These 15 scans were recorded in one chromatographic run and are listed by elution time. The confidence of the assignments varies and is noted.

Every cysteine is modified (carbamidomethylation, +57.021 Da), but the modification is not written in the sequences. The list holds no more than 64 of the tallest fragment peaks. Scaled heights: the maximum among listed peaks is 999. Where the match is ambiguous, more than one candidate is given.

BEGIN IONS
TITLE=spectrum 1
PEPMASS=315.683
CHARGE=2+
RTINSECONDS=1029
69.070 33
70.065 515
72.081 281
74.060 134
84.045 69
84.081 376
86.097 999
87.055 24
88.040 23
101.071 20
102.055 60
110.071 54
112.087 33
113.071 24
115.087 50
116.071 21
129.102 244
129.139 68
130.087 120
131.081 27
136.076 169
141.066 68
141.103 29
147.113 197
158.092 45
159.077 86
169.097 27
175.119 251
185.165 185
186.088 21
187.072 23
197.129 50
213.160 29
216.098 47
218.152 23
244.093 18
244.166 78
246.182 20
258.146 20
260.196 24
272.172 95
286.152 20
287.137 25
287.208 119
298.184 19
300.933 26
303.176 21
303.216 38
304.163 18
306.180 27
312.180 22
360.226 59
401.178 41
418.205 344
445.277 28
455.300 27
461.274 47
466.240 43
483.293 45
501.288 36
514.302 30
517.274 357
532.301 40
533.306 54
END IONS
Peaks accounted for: none
Putative peptide: no reliable match

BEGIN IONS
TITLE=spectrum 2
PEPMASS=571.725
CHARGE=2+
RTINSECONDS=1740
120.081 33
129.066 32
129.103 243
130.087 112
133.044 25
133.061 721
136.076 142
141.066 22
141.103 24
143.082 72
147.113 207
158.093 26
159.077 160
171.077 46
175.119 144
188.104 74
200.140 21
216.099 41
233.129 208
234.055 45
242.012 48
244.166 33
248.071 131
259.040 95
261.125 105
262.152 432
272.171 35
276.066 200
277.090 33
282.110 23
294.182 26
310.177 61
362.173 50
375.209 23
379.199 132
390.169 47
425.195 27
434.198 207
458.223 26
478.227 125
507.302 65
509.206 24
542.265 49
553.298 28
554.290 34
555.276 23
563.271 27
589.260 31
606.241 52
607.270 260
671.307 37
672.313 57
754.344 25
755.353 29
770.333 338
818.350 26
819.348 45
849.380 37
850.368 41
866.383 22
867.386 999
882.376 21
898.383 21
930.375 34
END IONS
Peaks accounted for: y1 = 175.12; y2 = 262.15; y4 = 478.23; y5 = 607.27; y6 = 770.33; y7 = 867.39; y7(2+) = 434.20; b2 = 276.07; y1-NH3 = 158.09; y5-H2O = 589.26; y7-H2O = 849.38; y7-NH3 = 850.37; y7-H2O(2+) = 425.20; a2 = 248.07; PY-CO internal = 233.13; PY internal = 261.13; PYE internal = 390.17; PYETD internal = 606.24; immonium C(cam) = 133.04; immonium Y = 136.08
Putative peptide: DCPYETDSR
Est. probability: 0.98
Bond coverage: 6 of 8

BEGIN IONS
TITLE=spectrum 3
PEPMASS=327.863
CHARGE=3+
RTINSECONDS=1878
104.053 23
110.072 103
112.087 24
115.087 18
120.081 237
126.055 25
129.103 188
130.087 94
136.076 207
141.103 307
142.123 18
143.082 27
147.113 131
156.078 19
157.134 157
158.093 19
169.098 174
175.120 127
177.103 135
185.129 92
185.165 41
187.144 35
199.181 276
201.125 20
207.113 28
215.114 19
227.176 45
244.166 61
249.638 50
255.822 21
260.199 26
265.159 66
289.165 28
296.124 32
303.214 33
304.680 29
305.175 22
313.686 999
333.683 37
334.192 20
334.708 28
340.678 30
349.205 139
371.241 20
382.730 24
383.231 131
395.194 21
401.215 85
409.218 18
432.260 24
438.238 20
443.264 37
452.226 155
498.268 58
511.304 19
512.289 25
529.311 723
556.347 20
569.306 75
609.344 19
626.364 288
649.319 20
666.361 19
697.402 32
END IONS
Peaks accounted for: none
Putative peptide: unassigned

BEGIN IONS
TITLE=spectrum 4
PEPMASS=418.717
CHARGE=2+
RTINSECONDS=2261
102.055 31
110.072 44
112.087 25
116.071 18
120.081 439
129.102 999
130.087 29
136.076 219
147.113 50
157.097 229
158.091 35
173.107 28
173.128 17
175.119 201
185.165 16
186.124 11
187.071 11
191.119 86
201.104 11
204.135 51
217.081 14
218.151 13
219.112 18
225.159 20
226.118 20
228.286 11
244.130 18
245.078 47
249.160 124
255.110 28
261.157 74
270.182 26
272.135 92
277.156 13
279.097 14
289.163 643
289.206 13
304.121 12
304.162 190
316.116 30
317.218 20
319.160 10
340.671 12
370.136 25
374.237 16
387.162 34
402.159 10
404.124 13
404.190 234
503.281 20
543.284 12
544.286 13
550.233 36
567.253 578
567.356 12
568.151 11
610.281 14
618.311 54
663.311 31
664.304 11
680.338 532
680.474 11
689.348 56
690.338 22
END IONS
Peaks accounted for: y1 = 175.12; y2 = 289.16; y3 = 404.19; y4 = 567.25; y5 = 680.34; y5(2+) = 340.67; b2 = 157.10; b3 = 270.18; y1-NH3 = 158.09; y2-NH3 = 272.14; y3-NH3 = 387.16; y5-NH3 = 663.31; a2 = 129.10; LY-CO internal = 249.16; LY internal = 277.16; YD internal = 279.10; immonium R-NH3 = 112.09; immonium Y = 136.08
Putative peptide: GVLYDNR
Est. probability: 0.85
Close rivals: anything else 0.15
Bond coverage: 5 of 6

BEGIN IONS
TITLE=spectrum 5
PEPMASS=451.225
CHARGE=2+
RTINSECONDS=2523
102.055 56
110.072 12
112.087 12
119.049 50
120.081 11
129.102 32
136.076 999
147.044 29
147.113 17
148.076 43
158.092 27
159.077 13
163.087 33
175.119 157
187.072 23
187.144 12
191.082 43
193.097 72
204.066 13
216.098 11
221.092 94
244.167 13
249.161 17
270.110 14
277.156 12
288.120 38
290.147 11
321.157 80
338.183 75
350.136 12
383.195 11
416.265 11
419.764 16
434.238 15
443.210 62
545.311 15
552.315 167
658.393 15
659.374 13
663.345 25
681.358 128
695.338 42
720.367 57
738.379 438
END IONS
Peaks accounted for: y1 = 175.12; y2 = 338.18; y4 = 552.32; y5 = 681.36; y6 = 738.38; b2 = 221.09; b3 = 350.14; y1-NH3 = 158.09; y2-NH3 = 321.16; y3-NH3 = 434.24; y5-H2O = 663.35; y6-H2O = 720.37; a2 = 193.10; GE-CO internal = 159.08; GE internal = 187.07; IY-CO internal = 249.16; GET-H2O internal = 270.11; IY internal = 277.16; GET internal = 288.12; immonium E = 102.06; immonium R-NH3 = 112.09; immonium Y = 136.08
Putative peptide: YGETIYR
Est. probability: 0.85
Close rivals: anything else 0.15
Bond coverage: 5 of 6

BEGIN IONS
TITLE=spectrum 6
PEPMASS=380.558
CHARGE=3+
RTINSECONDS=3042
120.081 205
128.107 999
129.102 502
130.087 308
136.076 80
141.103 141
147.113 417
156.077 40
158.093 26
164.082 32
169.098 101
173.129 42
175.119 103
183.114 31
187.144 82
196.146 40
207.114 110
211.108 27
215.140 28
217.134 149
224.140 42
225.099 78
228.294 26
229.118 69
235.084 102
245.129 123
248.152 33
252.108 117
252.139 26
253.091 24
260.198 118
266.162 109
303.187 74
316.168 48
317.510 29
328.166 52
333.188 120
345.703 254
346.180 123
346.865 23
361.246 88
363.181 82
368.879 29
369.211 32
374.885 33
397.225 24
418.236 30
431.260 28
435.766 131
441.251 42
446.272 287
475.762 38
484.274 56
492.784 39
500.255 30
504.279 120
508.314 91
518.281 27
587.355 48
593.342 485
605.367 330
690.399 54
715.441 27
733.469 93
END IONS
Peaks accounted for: none
Putative peptide: unidentified

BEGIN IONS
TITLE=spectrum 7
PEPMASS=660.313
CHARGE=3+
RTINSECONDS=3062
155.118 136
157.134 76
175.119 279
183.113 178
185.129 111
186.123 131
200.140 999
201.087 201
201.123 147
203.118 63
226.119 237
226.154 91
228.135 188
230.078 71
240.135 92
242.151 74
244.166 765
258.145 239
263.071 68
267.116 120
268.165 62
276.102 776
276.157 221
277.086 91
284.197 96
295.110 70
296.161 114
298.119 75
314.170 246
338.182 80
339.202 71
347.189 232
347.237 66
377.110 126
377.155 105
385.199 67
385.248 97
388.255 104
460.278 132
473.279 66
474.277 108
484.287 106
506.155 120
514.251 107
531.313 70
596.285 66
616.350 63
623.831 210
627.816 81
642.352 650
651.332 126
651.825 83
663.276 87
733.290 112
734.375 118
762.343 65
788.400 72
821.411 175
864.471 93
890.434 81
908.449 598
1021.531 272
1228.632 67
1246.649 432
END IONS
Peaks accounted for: y4 = 484.29; y6 = 734.38; y7 = 821.41; y8 = 908.45; y9 = 1021.53; y11 = 1246.65; y11(2+) = 623.83; b2 = 228.14; b6 = 733.29; y8-H2O = 890.43; y11-H2O = 1228.63; a2 = 200.14; HTV internal = 338.18; PQI internal = 339.20; NDM(ox) internal = 377.11; NDM(ox)E internal = 506.16
Putative peptide: NINDM(ox)EPQISSSYHTVK
Est. probability: 0.90
Bond coverage: 7 of 16

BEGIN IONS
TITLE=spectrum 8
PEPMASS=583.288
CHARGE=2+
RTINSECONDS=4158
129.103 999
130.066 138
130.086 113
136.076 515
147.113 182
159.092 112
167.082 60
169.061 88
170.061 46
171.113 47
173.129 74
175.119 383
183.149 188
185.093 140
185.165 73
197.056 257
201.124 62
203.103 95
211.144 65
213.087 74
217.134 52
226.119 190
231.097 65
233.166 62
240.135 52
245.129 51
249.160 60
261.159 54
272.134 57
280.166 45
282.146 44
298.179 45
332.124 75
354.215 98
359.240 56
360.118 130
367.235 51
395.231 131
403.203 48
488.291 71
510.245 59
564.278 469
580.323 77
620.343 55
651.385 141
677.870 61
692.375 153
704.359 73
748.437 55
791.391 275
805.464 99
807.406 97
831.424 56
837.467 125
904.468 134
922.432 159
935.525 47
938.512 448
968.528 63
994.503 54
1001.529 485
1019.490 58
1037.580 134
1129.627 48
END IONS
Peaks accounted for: none
Putative peptide: unassigned

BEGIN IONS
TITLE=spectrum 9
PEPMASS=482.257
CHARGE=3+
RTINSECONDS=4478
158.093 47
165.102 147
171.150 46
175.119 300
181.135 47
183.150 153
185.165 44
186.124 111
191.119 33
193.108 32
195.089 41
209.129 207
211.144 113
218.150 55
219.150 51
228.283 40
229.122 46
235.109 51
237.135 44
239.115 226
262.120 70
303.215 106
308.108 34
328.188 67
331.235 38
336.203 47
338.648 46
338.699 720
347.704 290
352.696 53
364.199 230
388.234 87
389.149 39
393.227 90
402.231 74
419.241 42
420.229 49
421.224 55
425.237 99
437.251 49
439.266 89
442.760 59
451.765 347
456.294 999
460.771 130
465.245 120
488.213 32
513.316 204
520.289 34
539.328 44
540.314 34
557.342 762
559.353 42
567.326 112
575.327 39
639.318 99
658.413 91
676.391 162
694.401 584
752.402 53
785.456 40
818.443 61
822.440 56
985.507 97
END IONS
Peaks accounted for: y1 = 175.12; y2 = 303.22; y5 = 694.40; y5(2+) = 347.70; y6 = 822.44; y7 = 985.51; y1-NH3 = 158.09; y5-H2O = 676.39; y5-H2O(2+) = 338.70; a2 = 219.15
Putative peptide: VFNVYQIYDKR
Est. probability: 0.40
Close rivals: anything else 0.60

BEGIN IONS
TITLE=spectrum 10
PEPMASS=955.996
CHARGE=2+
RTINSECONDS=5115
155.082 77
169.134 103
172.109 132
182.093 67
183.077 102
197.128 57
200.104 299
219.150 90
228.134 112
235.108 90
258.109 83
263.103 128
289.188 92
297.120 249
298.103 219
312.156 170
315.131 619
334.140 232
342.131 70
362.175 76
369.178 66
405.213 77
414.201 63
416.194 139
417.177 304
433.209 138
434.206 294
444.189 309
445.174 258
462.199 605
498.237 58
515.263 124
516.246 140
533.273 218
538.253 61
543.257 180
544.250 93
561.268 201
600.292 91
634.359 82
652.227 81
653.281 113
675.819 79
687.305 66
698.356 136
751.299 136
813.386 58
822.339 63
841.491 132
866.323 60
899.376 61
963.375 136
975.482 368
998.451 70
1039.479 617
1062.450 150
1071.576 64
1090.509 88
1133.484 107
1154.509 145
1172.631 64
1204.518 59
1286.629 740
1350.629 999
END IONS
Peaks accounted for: y8 = 841.49; y10 = 1071.58; y11 = 1172.63; b3 = 258.11
Putative peptide: DAAAPLEATTEPSVAAQLR
Est. probability: 0.60
Close rivals: anything else 0.40
Looks chimeric with: QADFVPVDPEDM(ox)YVAAK [z=2] - b2 = 200.10; y3 = 289.19; b3 = 315.13; b4 = 462.20; b5 = 561.27; y6 = 698.36; y7 = 813.39; y9 = 1039.48; y10 = 1154.51; y12 = 1350.63

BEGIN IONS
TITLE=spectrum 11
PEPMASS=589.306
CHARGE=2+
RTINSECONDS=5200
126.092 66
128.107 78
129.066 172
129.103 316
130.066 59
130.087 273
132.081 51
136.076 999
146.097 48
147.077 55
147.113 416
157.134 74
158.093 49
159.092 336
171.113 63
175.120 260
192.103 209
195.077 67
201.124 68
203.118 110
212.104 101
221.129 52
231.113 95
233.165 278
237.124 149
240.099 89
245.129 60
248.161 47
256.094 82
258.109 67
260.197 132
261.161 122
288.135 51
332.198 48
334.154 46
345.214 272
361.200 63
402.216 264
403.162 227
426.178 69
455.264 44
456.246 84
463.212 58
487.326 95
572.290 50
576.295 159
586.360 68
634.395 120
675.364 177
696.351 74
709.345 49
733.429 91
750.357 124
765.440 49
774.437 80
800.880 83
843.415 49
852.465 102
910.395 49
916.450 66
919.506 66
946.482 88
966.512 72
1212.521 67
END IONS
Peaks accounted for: y1 = 147.11; y2 = 260.20; y5 = 487.33; y6 = 634.40; y7 = 765.44; y8 = 852.47; y9 = 966.51; b2 = 212.10; y1-H2O = 129.10; y1-NH3 = 130.09; b2-NH3 = 195.08
Putative peptide: NPNSMFGGLIK
Est. probability: 0.99
Bond coverage: 7 of 10

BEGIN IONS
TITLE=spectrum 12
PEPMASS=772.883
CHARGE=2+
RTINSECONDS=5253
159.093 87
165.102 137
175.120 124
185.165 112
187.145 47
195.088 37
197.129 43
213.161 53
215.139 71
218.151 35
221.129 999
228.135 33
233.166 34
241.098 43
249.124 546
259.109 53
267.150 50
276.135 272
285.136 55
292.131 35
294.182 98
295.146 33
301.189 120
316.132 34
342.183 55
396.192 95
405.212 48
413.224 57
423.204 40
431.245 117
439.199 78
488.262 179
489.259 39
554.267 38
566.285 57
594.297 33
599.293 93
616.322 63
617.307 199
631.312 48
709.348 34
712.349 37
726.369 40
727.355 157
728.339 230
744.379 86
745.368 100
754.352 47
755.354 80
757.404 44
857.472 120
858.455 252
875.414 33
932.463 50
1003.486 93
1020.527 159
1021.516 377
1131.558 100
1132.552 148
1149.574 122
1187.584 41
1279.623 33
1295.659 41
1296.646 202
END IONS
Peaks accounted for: none
Putative peptide: unidentified
Part of the spectrum fits: TFFQYLQQGHFK [z=2] - b2 = 249.12; y2 = 294.18; b3 = 396.19; y4 = 488.26; y5 = 616.32; y6 = 744.38; y8 = 1020.53; y10 = 1295.66

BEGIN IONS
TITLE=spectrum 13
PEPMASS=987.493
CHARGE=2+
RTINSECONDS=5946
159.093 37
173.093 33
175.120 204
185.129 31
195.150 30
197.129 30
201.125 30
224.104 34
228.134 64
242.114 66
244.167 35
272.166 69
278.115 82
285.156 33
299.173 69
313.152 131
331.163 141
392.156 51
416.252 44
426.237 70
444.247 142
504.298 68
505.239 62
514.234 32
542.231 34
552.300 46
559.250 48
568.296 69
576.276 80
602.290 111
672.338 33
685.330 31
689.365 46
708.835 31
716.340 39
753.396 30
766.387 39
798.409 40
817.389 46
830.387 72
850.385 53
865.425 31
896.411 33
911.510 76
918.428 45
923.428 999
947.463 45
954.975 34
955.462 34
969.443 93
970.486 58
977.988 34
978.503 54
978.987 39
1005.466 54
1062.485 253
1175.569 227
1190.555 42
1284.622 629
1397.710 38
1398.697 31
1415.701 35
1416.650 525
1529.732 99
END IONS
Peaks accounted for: none
Putative peptide: unassigned

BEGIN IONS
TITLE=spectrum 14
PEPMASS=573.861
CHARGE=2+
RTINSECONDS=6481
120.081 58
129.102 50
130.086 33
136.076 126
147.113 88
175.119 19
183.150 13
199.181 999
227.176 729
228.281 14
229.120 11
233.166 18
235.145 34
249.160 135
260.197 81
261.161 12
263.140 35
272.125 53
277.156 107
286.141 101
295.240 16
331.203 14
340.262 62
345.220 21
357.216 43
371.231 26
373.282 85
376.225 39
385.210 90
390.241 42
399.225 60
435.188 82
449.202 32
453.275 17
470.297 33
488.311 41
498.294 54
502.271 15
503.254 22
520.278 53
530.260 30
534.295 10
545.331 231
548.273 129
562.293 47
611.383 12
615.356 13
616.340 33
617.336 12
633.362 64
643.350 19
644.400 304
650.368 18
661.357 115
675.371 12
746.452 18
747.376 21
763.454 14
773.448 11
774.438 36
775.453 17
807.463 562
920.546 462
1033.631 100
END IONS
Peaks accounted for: y1 = 147.11; y2 = 260.20; y3 = 373.28; y4 = 488.31; y5 = 545.33; y6 = 644.40; y7 = 807.46; y8 = 920.55; y9 = 1033.63; b2 = 227.18; b3 = 340.26; b7 = 774.44; y1-H2O = 129.10; y1-NH3 = 130.09; y4-H2O = 470.30; a2 = 199.18; DL internal = 229.12; YV-CO internal = 235.15; IY-CO internal = 249.16; YV internal = 263.14; VGD internal = 272.13; IY internal = 277.16; GDL internal = 286.14; IYV internal = 376.23; VGDL internal = 385.21; LIY internal = 390.24; GDLI internal = 399.23; YVGD internal = 435.19; immonium Y = 136.08
Putative peptide: ILIYVGDLIK
Est. probability: 0.99
Bond coverage: 9 of 9

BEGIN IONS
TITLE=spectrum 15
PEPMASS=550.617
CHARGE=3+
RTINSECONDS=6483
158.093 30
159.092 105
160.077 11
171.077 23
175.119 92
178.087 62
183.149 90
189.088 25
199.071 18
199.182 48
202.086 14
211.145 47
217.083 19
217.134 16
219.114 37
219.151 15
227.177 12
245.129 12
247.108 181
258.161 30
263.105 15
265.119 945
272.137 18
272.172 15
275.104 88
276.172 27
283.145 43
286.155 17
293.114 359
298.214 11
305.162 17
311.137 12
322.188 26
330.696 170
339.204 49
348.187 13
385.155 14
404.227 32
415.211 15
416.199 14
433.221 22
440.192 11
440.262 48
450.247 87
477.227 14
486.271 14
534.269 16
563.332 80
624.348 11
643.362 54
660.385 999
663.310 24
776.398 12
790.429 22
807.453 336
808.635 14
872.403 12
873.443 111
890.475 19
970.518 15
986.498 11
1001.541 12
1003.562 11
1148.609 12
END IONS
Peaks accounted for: none
Putative peptide: no reliable match

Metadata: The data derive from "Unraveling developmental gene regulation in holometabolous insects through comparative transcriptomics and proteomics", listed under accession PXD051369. The sample comes from Bombyx mori. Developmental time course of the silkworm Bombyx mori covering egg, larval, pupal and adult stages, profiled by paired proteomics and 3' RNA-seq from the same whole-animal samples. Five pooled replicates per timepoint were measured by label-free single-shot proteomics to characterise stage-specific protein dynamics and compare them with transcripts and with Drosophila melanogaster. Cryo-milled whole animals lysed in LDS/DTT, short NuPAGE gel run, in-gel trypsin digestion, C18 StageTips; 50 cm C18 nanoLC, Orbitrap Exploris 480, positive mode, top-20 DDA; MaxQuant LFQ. Proteolysis was carried out with trypsin. Fragment spectra were generated by HCD and measured on Orbitrap Exploris 480.